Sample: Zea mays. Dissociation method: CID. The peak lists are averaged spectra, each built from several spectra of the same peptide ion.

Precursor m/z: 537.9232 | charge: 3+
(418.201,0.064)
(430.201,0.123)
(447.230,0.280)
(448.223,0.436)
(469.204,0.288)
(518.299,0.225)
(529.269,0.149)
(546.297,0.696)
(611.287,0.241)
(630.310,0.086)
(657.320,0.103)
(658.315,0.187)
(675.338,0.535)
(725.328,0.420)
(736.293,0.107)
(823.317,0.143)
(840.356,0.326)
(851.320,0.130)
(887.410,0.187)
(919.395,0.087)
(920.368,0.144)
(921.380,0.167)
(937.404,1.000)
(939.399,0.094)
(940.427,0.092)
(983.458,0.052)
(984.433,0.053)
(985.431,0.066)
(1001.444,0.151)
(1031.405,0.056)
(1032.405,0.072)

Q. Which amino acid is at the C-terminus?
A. R, arginine.

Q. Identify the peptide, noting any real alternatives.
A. KFGNVEPDNYWSR [firm]

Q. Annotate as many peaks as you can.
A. 418.201 int FGNV; 430.201 b(4)-NH3; 447.230 b(4); 448.223 y(3); 469.204 y(7)^2; 518.299 a(5); 529.269 b(5)-NH3; 546.297 b(5); 611.287 y(4); 657.320 b(6)-H2O; 658.315 b(6)-NH3; 675.338 b(6); 725.328 y(5); 823.317 y(6)-NH3; 840.356 y(6); 887.410 b(8); 919.395 y(7)-H2O; 920.368 y(7)-NH3; 921.380 y(7)-NH3 isotope; 937.404 y(7); 983.458 b(9)-H2O; 984.433 b(9)-NH3; 985.431 b(9)-NH3 isotope; 1001.444 b(9)

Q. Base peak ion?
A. The peak at m/z 937.404 comes from y(7), that is, the last 7 residues (PDNYWSR), charge 1+.

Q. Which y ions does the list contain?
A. y3, y4, y5, y6 and y7.

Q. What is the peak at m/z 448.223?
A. m/z 448.223: y(3), the last 3 residues (WSR), charge 1+.